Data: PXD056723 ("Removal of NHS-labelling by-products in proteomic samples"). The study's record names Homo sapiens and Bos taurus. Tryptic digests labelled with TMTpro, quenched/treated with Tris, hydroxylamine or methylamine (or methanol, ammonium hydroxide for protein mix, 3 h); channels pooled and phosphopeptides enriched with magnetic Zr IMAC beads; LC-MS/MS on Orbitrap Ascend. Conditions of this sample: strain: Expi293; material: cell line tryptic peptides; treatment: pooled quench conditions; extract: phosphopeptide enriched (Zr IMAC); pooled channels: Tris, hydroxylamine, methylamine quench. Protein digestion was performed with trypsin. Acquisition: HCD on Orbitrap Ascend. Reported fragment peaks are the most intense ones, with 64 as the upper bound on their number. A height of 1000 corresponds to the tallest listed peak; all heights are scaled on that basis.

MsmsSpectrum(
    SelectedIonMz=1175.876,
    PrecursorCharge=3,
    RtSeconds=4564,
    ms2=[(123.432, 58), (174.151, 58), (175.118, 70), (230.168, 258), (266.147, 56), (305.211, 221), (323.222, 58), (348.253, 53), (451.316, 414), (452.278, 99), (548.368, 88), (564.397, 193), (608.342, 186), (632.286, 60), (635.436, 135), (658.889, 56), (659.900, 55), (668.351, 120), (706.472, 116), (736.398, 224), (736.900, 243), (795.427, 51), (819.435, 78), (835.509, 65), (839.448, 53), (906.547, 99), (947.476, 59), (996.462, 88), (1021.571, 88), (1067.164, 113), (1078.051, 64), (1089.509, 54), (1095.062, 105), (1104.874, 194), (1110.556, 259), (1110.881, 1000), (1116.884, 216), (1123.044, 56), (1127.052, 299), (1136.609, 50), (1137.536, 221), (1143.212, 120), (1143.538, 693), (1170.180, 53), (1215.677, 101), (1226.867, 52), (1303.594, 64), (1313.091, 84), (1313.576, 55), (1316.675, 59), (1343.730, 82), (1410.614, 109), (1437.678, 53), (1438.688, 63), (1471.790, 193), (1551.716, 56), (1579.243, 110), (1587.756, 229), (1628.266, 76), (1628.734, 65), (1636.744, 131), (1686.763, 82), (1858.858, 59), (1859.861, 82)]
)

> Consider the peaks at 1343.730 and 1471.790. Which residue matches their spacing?
The gap comes to 128.060. The residue that fits is glutamine (Q), residue mass 128.059.

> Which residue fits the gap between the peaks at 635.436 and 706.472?
Gap of 71.036 observed, consistent with residue mass 71.037 for alanine (A).

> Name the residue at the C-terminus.
The residue is lysine (K).

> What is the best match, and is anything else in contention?
[+304.2071]-FTDK[+304.2071]DQQPS[+79.9663]GS[+79.9663]EGEDDDAEAALK[+304.2071]
Confidence: near certain, 99%
Other contenders: none

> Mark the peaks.
305.211 [cleaved tag]; 451.316 [y1]; 452.278 [b1]; 564.397 [y2]; 608.342 [b5++]; 635.436 [y3]; 668.351 [b3]; 706.472 [y4]; 736.398 [b7++]; 736.900 [b7++ isotope]; 819.435 [b9-H3PO4++]; 835.509 [y5]; 906.547 [y6]; 1021.571 [y7]; 1136.609 [y8]; 1143.212 [p-H3PO4+++]; 1170.180 [p-NH3+++]; 1215.677 [b5]; 1343.730 [b6]; 1437.678 [y11]; 1438.688 [y11 isotope]; 1471.790 [b7]

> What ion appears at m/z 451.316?
m/z 451.316 is y1: the last residue (K), charge 1+.